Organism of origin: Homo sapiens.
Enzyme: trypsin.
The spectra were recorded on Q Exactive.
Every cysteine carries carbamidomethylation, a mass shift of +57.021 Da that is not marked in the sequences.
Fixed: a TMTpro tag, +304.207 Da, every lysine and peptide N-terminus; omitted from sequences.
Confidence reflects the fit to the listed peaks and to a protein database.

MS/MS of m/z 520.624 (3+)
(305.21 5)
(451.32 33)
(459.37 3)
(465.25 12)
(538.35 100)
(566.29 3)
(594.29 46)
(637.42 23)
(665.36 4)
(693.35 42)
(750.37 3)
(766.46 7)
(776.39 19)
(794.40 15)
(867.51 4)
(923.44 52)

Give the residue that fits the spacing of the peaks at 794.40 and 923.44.
Peak-to-peak difference 129.04; matches glutamate (E), residue mass 129.04.

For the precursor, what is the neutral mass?
The m/z less the proton mass (1.00728), all multiplied by 3, is 1558.850 Da.

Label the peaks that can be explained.
451.32 y_1 +K; 538.35 y_2 +S; 637.42 y_3 +V; 766.46 y_4 +E; 867.51 y_5 +T; 465.25 b_1 +C; 594.29 b_2 +E; 693.35 b_3 +V; 794.40 b_4 +T; 923.44 b_5 +E; 776.39 b_4-H2O; 566.29 a_2; 665.36 a_3; 305.21 whole tag

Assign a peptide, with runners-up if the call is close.
CEVTEVSK
Reliability: secure
Competing matches: none

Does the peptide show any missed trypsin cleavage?
Missed cleavages: none.

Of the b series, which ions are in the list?
b1, b2, b3, b4 and b5.

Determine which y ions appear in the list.
y1, y2, y3, y4 and y5.

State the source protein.
Activator of 90 kDa heat shock protein ATPase homolog 1 (AHSA1, O95433), residues 56 to 63.